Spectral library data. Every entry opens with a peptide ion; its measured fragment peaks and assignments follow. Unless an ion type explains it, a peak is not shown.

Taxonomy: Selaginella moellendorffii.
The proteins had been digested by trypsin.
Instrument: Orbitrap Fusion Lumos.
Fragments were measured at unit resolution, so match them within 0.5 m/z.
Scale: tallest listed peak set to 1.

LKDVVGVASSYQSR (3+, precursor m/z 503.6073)
262.2,0.14 [y2+]  400.0,0.39 [y7++]  469.0,0.29 [y9-H2O++]  470.1,0.32 [b10-H2O++]  479.1,0.33 [b10++]
553.4,0.77 [y4+]  554.4,0.30 [y4+ 13C]  555.5,0.33 [b5+]  556.5,0.08 [b5+ 13C]  612.5,0.30 [b6+]
613.5,0.16 [b6+ 13C]  640.5,0.53 [y5+]  711.6,1.00 [b7+]  727.5,0.83 [y6+]  728.5,0.26 [y6+ 13C]
782.7,0.32 [b8+]  783.7,0.15 [b8+ 13C]  798.5,0.28 [y7+]  799.5,0.13 [y7+ 13C]
Confidence: very high, 99%

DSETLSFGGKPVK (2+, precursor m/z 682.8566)
343.3,0.10 [y3+]  415.4,0.08 [b4-H2O+]  433.3,0.06 [b4+]  517.4,0.14 [y10++]  528.4,0.26 [y5+ or b5-H2O+]
546.4,0.09 [b5+]  581.9,0.14 [y11++]  585.5,0.26 [y6+]  586.5,0.06 [y6+ 13C]  615.4,0.11 [b6-H2O+]
625.7,0.50 [y12++]  633.6,0.09 [b6+]  673.8,1.00 [precursor-H2O++]  732.7,0.30 [y7+]  762.5,0.08 [b7-H2O+]
819.6,0.75 [y8+]  820.6,0.22 [y8+ 13C]  932.8,0.32 [y9+]  933.7,0.10 [y9+ 13C]  1022.6,0.06 [b10+]
1033.8,0.11 [y10+]  1035.0,0.08 [y10+ 13C]  1218.9,0.10 [b12+]
Confidence: very high, 99%

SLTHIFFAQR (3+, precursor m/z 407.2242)
173.3,0.07 [a2+]  201.2,0.04 [b2+]  303.3,0.03 [y2+]  374.3,0.09 [y3+]  375.3,0.02 [y3+ 13C]
424.0,0.02 [b7++]  510.6,1.00 [y8++]  521.4,0.12 [y4+]  522.4,0.03 [y4+ 13C]  699.6,0.04 [b6+]
700.6,0.01 [b6+ 13C]
Confidence: very high, 99%